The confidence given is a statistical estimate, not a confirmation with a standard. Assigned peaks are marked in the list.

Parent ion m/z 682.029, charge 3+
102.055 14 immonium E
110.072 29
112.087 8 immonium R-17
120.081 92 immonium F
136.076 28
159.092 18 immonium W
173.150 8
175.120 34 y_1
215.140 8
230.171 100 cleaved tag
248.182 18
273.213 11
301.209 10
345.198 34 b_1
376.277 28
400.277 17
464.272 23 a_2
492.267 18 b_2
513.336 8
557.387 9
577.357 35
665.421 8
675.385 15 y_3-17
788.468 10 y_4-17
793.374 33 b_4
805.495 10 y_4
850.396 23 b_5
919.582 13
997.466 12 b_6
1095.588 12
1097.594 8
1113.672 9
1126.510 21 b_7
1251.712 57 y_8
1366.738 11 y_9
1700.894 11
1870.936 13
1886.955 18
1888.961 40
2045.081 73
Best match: (tmt)-DFWDGFEIIC(cam)K(tmt)R
Confidence in the match: high
Formula: C89[13C]8H144N20[15N]2O24S
Calculated monoisotopic mass: 2043.0654 Da
Backbone bonds with an ion: 9 of 11
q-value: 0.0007
Protein match: Lysine-specific demethylase 3B (KDM3B, Q7LBC6)
Residues: 1461-1472
Species: Homo sapiens
Order not shown by the fragments: I9-K11

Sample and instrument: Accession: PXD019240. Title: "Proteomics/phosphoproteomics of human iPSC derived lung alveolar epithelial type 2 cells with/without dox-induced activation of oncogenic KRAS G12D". The sample is from Homo sapiens. The sample: strain: iPSC line with NKX2-1 GFP and SFTPC tdTomato reporters; material: iPSC-derived alveolar epithelial type 2 cells; genotype: doxycycline-inducible KRAS G12D in AAVS1; extract: whole proteome; tmt mix: doxycycline vs vehicle. enzyme=trypsin. For these measurements the instrument was Q Exactive HF-X. Peaks come from MaxQuant's processed lists, in which most multiply charged fragments are given as 1+.